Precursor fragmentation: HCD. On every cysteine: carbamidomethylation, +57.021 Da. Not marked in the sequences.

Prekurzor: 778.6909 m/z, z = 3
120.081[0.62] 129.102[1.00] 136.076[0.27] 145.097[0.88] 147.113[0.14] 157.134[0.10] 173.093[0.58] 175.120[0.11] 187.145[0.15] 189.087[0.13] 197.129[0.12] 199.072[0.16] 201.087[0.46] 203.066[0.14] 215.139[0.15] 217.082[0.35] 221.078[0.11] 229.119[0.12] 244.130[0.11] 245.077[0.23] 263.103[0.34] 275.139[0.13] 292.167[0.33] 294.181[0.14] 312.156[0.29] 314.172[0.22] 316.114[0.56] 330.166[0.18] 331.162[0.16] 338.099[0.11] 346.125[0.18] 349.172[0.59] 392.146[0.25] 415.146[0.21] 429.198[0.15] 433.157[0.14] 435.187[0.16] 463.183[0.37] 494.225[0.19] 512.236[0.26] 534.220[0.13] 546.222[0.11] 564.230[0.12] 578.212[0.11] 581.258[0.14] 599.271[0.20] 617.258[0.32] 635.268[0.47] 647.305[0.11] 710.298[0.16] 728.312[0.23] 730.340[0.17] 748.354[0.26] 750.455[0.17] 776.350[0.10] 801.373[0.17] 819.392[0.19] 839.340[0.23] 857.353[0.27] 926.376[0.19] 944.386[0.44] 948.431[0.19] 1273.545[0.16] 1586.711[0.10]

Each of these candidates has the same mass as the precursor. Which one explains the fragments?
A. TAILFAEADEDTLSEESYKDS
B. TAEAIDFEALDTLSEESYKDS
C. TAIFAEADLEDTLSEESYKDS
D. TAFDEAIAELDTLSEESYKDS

It is D, TAFDEAIAELDTLSEESYKDS. How many b and y ions does each candidate match? 9 for A, 12 for B, 10 for C and 16 for D.

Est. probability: 99%
Assigned peaks: immonium F (120.081), immonium Y (136.076), a2+ (145.097), b2+ (173.093), internal TL-CO (187.145), internal DT-CO (189.087), internal TL-H2O (197.129), internal DT-H2O (199.072), internal EA (201.087), y2-H2O+ (203.066), internal TL (215.139), internal DT (217.082), y2+ (221.078), internal LD (229.119), internal KD (244.130), internal DE (245.077), internal FD (263.103), a3+ (292.167), internal LDT-H2O (312.156), internal EAI (314.172), internal DEA (316.114), internal LDT (330.166), y3-H2O+ (331.162), internal SEE (346.125), y3+ (349.172), internal FDE (392.146), internal DEAI (429.198), internal SEES (433.157), b4+ (435.187), internal AFDE (463.183), y4-H2O+ (494.225), y4+ (512.236), b5-H2O+ (546.222), b5+ (564.230), y5-H2O+ (581.258), y5+ (599.271), b6-H2O+ (617.258), b6+ (635.268), y6-H2O+ (710.298), y6+ (728.312), b7-H2O+ (730.340), b7+ (748.354), b8-H2O+ (801.373), b8+ (819.392), y7-H2O+ (839.340), y7+ (857.353), y8-H2O+ (926.376), y8+ (944.386), b9+ (948.431), y11+ (1273.545), y14+ (1586.711)